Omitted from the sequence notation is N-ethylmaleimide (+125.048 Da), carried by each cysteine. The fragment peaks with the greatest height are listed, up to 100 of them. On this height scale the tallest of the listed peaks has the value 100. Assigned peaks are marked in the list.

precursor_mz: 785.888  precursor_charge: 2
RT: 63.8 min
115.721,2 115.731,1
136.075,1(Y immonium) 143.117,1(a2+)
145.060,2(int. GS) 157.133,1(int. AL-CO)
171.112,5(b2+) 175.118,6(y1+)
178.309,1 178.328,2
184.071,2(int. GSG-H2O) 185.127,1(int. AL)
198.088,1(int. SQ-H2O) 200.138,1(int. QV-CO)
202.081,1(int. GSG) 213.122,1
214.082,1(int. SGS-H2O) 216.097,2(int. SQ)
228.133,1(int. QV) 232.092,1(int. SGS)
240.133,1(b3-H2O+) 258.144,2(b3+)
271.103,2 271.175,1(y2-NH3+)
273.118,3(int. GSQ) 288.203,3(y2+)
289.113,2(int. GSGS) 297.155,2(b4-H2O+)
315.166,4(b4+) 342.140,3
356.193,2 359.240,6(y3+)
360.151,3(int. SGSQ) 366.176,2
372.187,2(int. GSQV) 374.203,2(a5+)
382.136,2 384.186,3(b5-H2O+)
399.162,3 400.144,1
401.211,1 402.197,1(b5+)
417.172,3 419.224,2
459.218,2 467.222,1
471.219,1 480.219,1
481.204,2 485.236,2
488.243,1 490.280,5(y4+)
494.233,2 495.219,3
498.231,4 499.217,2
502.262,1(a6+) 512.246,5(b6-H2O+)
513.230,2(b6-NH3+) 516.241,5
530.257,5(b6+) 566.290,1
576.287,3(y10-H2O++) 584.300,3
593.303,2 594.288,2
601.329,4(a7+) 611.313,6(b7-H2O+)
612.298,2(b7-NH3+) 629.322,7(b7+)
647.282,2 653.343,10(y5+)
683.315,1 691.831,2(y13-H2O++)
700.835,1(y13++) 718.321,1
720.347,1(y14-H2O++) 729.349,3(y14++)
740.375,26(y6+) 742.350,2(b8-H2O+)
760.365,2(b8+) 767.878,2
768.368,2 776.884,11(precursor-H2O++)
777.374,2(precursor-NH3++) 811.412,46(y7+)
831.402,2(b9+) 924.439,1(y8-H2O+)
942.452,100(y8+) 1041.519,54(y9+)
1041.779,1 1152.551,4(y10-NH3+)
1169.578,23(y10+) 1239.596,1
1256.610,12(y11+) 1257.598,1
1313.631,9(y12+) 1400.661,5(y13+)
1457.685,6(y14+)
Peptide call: IGSGSQVMASYMALR
P(correct): 99%
Chemical formula: C66H111N19O21S2
Monoisotopic mass: 1569.7643 Da
Intensity explained: 85%
Bond coverage: 14 of 14
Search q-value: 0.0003
Precursor neutral mass: 1569.761 Da

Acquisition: Organisms in this study: Yarrowia lipolytica and Rhodotorula toruloides. The protease here was trypsin. Fragmentation technique: HCD.